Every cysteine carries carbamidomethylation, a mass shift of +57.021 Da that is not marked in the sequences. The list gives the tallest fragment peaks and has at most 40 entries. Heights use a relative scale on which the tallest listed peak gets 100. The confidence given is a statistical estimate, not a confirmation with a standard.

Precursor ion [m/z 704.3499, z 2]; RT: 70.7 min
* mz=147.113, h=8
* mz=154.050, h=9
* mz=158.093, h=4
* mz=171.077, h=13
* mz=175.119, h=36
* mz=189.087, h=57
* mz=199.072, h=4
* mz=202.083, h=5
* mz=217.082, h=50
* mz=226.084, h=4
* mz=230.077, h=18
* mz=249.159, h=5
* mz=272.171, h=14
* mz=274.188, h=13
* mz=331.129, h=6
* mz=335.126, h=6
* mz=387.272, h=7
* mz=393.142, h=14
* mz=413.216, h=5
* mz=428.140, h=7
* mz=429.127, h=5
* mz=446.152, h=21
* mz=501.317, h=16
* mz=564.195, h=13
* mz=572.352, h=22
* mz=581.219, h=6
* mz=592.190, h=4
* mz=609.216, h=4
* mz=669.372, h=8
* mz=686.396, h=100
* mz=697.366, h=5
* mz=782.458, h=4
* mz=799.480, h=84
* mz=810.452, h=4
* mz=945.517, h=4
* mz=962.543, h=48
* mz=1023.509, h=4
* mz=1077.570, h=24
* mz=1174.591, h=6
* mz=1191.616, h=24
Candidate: SENDYINANLVR
Conf.: near certain, 99%
Could also be: none close
Modified residues: none
Precursor error: +4.4 ppm
Intensity explained: 88%
Cleavages seen: 10 of 11
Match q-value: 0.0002
Precursor neutral mass: 1406.685 Da
Order not fixed by the main ion series: S1-E2
What each peak is:
175.12: y1
274.19: y2
387.27: y3
501.32: y4
572.35: y5
686.40: y6
799.48: y7
962.54: y8
1077.57: y9
1191.62: y10
217.08: b2
331.13: b3
446.15: b4
609.22: b5
158.09: y1-NH3
669.37: y6-NH3
782.46: y7-NH3
945.52: y8-NH3
1174.59: y10-NH3
199.07: b2-H2O
428.14: b4-H2O
429.13: b4-NH3
592.19: b5-NH3
189.09: a2
581.22: a5
202.08: internal-ND-CO
230.08: internal-ND
393.14: internal-NDY
413.22: internal-INAN

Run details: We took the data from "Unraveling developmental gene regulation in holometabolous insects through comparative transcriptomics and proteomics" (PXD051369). Source species: Bombyx mori. Sample conditions: material: whole animal; time: egg, freshly laid (white); stage: egg. The proteins underwent trypsin digestion. Run on Orbitrap Exploris 480, fragmented with HCD.